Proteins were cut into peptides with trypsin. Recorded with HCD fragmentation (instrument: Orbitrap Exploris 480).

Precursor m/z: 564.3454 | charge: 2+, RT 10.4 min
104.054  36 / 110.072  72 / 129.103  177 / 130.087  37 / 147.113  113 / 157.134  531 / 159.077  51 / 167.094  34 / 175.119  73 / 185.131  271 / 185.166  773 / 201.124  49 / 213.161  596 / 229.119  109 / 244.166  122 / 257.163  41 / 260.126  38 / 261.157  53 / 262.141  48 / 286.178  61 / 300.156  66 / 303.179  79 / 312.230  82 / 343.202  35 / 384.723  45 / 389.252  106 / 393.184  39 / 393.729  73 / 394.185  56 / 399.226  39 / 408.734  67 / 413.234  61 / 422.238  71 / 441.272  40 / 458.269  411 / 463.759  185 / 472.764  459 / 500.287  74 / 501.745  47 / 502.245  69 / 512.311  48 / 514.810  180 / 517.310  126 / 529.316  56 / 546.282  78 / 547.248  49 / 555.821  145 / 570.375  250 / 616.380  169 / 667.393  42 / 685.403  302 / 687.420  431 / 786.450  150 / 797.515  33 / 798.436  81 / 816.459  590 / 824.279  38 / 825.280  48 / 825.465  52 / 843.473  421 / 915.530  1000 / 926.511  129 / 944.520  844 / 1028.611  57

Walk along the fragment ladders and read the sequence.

The precursor ion (m/z 564.3454, charge 2+) has a neutral mass of 1126.676 Da.

y ladder as read from the C-terminus, with water plus a proton (19.018) as the base:
y1 147.113: +128.095 = K
y? 261.157: +114.044 = maybe N, or G + G
y? 389.252: +128.095 = K
y? 517.310: +128.058 = Q
y? 616.380: +99.070 = V
y? 687.420: +71.040 = A
y? 816.459: +129.039 = E
y? 915.530: +99.071 = V
y? 1028.611: +113.081 = L/I
MH+ - last y ion: 99.07 = V

b ladder from the N-terminus, baseline proton = 1.007:
b2 213.161: +212.154 = possibly L/I + V (order not shown)
b3 312.230: +99.069 = V
b4 441.272: +129.042 = E
b5 512.311: +71.039 = A

These singly charged ions give only part of the sequence: VLVEAVQK<gap 114.044>K. Read L as L or I.

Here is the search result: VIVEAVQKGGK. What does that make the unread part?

114.044: GG, 114.043 by calculation
Total: 1126.671 Da calculated, 1126.676 Da from the precursor.

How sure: 99%
Explained peaks: 129.103 y1-H2O, 130.087 y1-NH3, 147.113 y1, 185.166 a2, 201.124 VE-CO internal, 213.161 b2, 229.119 VE internal, 257.163 QK internal, 261.157 y3, 300.156 VEA internal, 312.230 b3, 389.252 y4, 399.226 VEAV internal, 408.734 y8++, 441.272 b4, 458.269 y9++, 500.287 y5-NH3, 512.311 b5, 514.810 y10++, 517.310 y5, 616.380 y6, 687.420 y7, 816.459 y8, 915.530 y9, 1028.611 y10